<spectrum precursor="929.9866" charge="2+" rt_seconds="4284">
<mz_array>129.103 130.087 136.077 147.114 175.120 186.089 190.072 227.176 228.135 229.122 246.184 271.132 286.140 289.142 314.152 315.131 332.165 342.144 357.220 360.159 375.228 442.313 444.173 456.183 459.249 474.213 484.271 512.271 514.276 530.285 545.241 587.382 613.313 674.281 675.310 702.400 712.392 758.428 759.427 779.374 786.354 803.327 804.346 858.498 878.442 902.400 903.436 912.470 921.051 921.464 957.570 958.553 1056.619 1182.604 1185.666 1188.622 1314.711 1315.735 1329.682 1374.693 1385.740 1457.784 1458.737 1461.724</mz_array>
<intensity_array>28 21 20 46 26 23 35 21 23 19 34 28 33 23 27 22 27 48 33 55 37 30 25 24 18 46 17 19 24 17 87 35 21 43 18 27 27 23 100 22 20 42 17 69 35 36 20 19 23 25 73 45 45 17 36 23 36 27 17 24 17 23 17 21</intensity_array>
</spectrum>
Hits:
* (+27.99)-MSINAEEVVVGDLVEVK | 0.85
* none of these | 0.15
Molecular formula: C80H135N19O29S
Intensity explained: 58%
Bonds covered: 13 of 16
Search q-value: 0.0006
Organism: Homo sapiens
Residues the ladder does not order: M1-I3, L13-V14
Fragment annotation: y_7 759.427, b_5 545.241, y_9 957.570, y_8 858.498, b_3 360.159, b_3-18 342.144, y_1 147.114, y_10 1056.619, b_6 674.281, b_7 803.327, y_3 375.228, y_12 1314.711, b_8 902.400, y_11 1185.666, y_5 587.382, y_2 246.184, y_3-18 357.220, internal-GDL 286.140, y_1-18 129.103, y_6 702.400, a_3 332.165, parent-17^2 921.464, internal-NAEE 444.173, b_4-18 456.183, internal-IN 228.135, internal-NA 186.089, internal-NAE 315.131, y_1-17 130.087, y_13 1385.740

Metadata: Species: Homo sapiens. Recorded for this sample: material: kidney biopsy, formalin-fixed paraffin-embedded; clinical group: focal segmental glomerulosclerosis (children). The peptides come from proteins digested with trypsin. Instrument and fragmentation method: Q Exactive HF, HCD.